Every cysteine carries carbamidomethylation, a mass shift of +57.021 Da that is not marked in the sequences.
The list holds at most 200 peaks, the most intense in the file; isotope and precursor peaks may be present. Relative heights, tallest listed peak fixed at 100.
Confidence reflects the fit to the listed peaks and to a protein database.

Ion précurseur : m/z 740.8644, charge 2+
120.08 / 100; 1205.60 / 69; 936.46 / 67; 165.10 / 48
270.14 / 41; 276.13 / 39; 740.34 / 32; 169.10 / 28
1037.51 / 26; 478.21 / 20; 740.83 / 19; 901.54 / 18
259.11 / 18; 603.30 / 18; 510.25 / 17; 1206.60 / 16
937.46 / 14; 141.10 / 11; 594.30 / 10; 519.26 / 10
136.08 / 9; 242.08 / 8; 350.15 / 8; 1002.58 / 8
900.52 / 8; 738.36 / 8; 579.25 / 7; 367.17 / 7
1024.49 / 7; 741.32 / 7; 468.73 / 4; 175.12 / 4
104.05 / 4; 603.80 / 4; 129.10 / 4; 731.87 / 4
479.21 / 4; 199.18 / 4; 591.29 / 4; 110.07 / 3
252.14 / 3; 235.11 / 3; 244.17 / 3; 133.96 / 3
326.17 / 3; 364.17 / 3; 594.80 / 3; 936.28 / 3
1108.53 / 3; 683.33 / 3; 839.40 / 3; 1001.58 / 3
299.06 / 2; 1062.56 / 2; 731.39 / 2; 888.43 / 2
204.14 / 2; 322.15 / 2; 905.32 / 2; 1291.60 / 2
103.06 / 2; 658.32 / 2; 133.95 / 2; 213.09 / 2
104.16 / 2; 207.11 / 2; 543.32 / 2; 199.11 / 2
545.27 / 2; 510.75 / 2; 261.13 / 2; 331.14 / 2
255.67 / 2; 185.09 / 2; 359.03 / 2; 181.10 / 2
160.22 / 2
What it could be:
  FQPATPTFLNCGK: 99%
Molecular formula: C67H101N17O19S
Theoretical neutral mass: 1479.7180 Da
Mass error: -2.6 ppm
Matched intensity: 67%
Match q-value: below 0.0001
Measured neutral mass: 1479.714 Da
Marked peaks:
- 204.14: y2 +GK
- 364.17: y3 +C
- 478.21: y4 +N
- 591.29: y5 +L
- 738.36: y6 +F
- 839.40: y7 +T
- 936.46: y8 +P
- 468.73: y8^2+
- 1037.51: y9 +T
- 519.26: y9^2+
- 1108.53: y10 +A
- 1205.60: y11 +P
- 603.30: y11^2+
- 276.13: b2 +FQ
- 545.27: b5 +PAT
- 129.10: y1-18
- 510.25: y9-18^2+
- 594.30: y11-18^2+
- 658.32: y12-18^2+
- 259.11: b2-17
- 141.10: int. PA-28
- 169.10: int. PA
- 181.10: int. TP-18
- 199.11: int. TP
- 252.14: int. PAT-18
- 270.14: int. PAT
- 120.08: imm. F
- 594.80: y11-18^2+ 13C
- 603.80: y11^2+ 13C
- 937.46: y8 13C
- 1206.60: y11 13C

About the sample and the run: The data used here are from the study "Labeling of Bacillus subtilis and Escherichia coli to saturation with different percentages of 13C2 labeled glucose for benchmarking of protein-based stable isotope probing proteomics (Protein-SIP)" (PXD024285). Organisms in this study: Escherichia coli and Bacillus subtilis subsp. subtilis 6051-HGW. Recorded for this sample: strain: K12; material: cells; medium: M9 minimal medium with glucose; treatment: glucose-2-13C labeling; dose: 0% 13C2 glucose (natural abundance). Protease used: trypsin. Fragmentation: HCD; instrument: Q Exactive Plus.